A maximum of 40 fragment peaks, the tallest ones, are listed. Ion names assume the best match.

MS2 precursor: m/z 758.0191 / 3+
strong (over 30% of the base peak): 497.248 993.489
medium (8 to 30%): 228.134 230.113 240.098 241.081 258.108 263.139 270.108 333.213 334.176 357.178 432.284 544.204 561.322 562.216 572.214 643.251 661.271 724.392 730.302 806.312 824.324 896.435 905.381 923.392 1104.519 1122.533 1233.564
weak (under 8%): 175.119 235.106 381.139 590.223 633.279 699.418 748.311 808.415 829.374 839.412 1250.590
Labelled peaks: 228.13 is int VQ; 230.11 is int QE-CO; 235.11 is int AY; 240.10 is int QE-H2O; 258.11 is int QE; 263.14 is int YV; 270.11 is int PGD; 333.21 is y3; 334.18 is int VAY; 357.18 is int VQE; 432.28 is y4; 497.25 is y9++; 561.32 is y5; 562.22 is int PGDYE; 572.21 is b6-H2O; 590.22 is b6; 643.25 is b7-H2O; 724.39 is y6; 806.31 is b8-H2O; 824.32 is b8; 839.41 is y7; 896.44 is y8; 905.38 is b9-H2O; 923.39 is b9; 993.49 is y9; 1104.52 is y10-H2O; 1122.53 is y10; 1233.56 is y11-NH3; 1250.59 is y11
Top candidate: DGSC[Propionamide]GVAYVVQEPGDYEVSVK
Confidence in the match: 99%
Formula: C98H150N24O36S
Theoretical neutral mass: 2271.0365 Da
Error: -0.5 ppm
Matched intensity: 82%
Backbone bonds with an ion: 12 of 20
Source protein: Filamin-A (FLNA, P21333)
Organism: Homo sapiens
Precursor neutral mass: 2271.035 Da
Order not fixed by the main ion series: D1-V6, A7-Y8, S19-K21

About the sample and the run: The sample was prepared from Homo sapiens. Sample conditions: material: cerebral thrombus; clinical group: acute ischemic stroke with large vessel occlusion; treatment: mechanical thrombectomy; extract: gel portion 130-40 kDa, in-gel tryptic digest. Digestion of the proteins employed trypsin. The fragmentation method was HCD, and the measurements were made on Q Exactive.